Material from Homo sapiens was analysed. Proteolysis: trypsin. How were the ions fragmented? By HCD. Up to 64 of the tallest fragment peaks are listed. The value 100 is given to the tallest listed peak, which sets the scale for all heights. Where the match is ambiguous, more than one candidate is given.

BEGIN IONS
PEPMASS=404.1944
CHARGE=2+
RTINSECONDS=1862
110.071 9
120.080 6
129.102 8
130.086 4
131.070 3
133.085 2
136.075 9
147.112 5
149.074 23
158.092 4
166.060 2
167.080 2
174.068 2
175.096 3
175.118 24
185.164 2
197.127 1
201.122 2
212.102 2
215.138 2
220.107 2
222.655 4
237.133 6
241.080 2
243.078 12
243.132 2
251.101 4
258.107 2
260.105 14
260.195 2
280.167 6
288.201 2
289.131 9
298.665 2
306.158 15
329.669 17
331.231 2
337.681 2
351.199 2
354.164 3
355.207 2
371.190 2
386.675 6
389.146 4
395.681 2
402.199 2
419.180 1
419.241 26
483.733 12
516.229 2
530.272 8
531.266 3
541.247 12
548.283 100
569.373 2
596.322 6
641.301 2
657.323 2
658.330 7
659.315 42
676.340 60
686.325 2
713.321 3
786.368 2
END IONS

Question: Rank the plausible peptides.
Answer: MQEIMR
P(correct): 99%

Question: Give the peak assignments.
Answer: {"y1": 175.118, "y2": 306.158, "y3": 419.241, "y4": 548.283, "y5": 676.340, "b2": 260.105, "b3": 389.146, "y1-NH3": 158.092, "y2-NH3": 289.131, "y4-H2O": 530.272, "y5-H2O": 658.330, "y5-NH3": 659.315, "y5-H2O²⁺": 329.669, "b2-NH3": 243.078, "parent-NH3²⁺": 395.681, "int. EI-CO": 215.138, "int. EI": 243.132, "int. QE": 258.107, "int. QEI": 371.190}

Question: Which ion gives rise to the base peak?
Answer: The ion observed at m/z 548.283 is y4. It represents the last 4 residues (EIMR), charge 1+.

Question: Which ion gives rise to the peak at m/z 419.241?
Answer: That peak, m/z 419.241, is y3: the last 3 residues (IMR), charge 1+.

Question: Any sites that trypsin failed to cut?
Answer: No site was missed.

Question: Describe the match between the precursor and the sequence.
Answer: Compared with the calculated m/z (404.1962), the error amounts to -4.5 ppm.